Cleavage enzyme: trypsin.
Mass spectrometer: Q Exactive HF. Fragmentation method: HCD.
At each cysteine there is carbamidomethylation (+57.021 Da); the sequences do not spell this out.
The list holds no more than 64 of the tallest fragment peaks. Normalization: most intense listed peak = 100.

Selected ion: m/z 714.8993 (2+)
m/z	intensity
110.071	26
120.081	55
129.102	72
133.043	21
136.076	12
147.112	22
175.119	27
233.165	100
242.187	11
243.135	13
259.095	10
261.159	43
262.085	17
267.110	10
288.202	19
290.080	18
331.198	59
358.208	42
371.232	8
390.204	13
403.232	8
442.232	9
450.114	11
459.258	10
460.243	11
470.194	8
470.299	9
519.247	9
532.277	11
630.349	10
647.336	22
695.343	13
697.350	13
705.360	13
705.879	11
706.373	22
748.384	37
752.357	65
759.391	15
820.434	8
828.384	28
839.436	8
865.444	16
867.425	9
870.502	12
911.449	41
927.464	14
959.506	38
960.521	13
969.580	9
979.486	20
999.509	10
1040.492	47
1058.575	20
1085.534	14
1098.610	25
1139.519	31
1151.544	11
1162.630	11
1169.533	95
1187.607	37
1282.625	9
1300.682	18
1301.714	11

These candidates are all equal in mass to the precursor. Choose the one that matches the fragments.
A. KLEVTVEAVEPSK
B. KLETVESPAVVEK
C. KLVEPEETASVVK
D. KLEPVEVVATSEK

Option A, KLEVTVEAVEPSK. b and y ions with a match: 14 for A, 6 for B, 6 for C and 6 for D.

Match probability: 99%
Peak assignments:
mz,ion
129.102,y1-18
147.112,y1
242.187,b2
331.198,y3
371.232,b3
442.232,y4-18
460.243,y4
470.299,b4
630.349,y6
759.391,y7
870.502,b8
959.506,y9
969.580,b9
1058.575,y10
1098.610,b10
1187.607,y11
Probably co-isolated: FLEEYTSTTPNK, 2+, precursor 715.34. Ions: b2 261.159, y3 358.208, b3 390.204, y4 459.258, b4 519.247, y6 647.336, y7 748.384, y8 911.449, y9 1040.492, y10 1169.533, y11 1282.625